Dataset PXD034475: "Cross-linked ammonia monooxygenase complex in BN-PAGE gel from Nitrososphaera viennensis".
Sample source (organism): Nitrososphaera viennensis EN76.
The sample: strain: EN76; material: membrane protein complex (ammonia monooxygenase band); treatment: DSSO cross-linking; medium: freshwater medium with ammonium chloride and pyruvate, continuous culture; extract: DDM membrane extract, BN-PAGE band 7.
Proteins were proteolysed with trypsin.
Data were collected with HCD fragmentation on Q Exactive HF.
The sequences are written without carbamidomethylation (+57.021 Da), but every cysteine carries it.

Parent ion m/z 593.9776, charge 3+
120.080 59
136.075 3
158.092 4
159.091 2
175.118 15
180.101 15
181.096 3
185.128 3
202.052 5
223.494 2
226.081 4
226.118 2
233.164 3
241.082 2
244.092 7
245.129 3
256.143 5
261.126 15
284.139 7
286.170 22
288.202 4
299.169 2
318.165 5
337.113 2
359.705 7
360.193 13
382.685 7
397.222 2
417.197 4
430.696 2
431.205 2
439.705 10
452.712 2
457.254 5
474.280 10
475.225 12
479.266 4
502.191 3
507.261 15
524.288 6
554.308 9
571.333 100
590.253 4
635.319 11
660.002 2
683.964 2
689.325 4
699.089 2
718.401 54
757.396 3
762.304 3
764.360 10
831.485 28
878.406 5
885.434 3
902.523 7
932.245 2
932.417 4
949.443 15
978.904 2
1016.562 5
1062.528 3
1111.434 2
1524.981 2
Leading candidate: IM[+15.9949]VFQENALFPWLR
Match probability: 99%
Lower-ranked matches: none found
Mods: oxidation on M2
Molecular formula: C85H126N20O20S
Precursor mass error: -3.8 ppm
Explained intensity: 79%
Source protein: ABC uptake transporter, ATP-binding protein (NVIE_025900, A0A060HTU7)
Observed mass: 1778.911 Da
Residues the ladder does not order: I1-M2
What each peak is: y_4 at 571.333 | Imm-F at 120.080 | y_5 at 718.401 | y_6 at 831.485 | y_4^2+ at 286.170 | b_8 at 949.443 | b_2 at 261.126 | y_1 at 175.118 | b_4 at 507.261 | b_3 at 360.193 | b_5 at 635.319 | b_6 at 764.360 | y_3 at 474.280 | y_4-NH3 at 554.308 | y_7 at 902.523 | internal PW at 284.139 | y_5^2+ at 359.705 | internal EN at 244.092 | internal PW-CO at 256.143 | y_3-NH3 at 457.254 | b_7 at 878.406 | y_8 at 1016.562 | y_2 at 288.202 | a_4 at 479.266 | b_8-NH3 at 932.417 | y_1-NH3 at 158.092 | internal EN-H2O at 226.081 | b_9 at 1062.528 | internal AL at 185.128 | internal FP at 245.129 | internal NAL at 299.169 | Imm-W at 159.091 | internal PWL at 397.222 | internal FPW at 431.205